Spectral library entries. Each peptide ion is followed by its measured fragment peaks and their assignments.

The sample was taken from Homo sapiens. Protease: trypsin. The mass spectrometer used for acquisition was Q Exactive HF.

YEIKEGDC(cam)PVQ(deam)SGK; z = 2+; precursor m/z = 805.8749
129.102   76.9 y1-H2O
130.087   7.9 y1-NH3
136.076   8.9 immonium Y
138.055   5.8
147.112   15.3 y1
204.134   10.9 y2
216.313   7.1
242.187   27.8 int. IK
265.118   35.4 a2
291.166   50.3 y3
293.113   100.0 b2
302.495   5.6
402.196   8.9 y4-H2O
406.196   9.9 b3
420.209   22.9 y4
512.228   5.9
534.288   5.7 b4
593.331   16.8
603.279   19.0 y11^2+
609.333   28.6
615.341   7.3
616.329   27.4 y6
659.822   36.5 y12^2+
663.335   18.1 b5
664.328   8.5
715.337   5.6 y13-H2O^2+
741.377   68.4
772.460   8.1
775.375   8.5
776.367   39.1 y7
797.366   9.0 precursor-NH3^2+
835.388   15.7 b7
891.391   10.3 y8
918.508   7.1
947.424   9.5
948.413   70.0 y9
995.427   7.3 b8
1059.436   9.7 y10-H2O
1077.450   76.2 y10
1205.557   34.9 y11
ID confidence: 99%

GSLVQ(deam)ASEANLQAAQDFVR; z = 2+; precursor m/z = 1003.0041
175.119   23.7 y1
199.180   9.1
227.175   8.9
229.118   9.7 int. VQ(deam)
240.134   62.8 b3-H2O
258.144   38.5 b3
274.188   10.6 y2
329.219   19.5 a4
357.214   19.4 b4
369.177   9.4
387.187   10.6 int. VQ(deam)AS
421.256   32.5 y3
440.207   11.3
468.247   8.9 b5-H2O
486.254   11.2 b5
536.282   29.2 y4
539.285   13.0 b6-H2O
557.292   12.6 b6
626.313   9.7 b7-H2O
664.341   33.7 y5
735.377   63.3 y6
755.358   9.9 b8-H2O
806.415   83.4 y7
917.452   19.4 y8-NH3
934.474   88.1 y8
942.533   10.5
1047.557   47.8 y9
1071.536   13.4 b11
1161.600   89.1 y10
1232.637   97.9 y11
1344.659   8.8 y12-NH3
1361.680   48.2 y12
1431.698   11.5 y13-NH3
1448.713   100.0 y13
1502.756   8.8
1519.751   67.3 y14
1612.789   14.3
1630.783   9.5 y15-H2O
1631.766   16.8 y15-NH3
1648.790   68.0 y15
ID confidence: 99%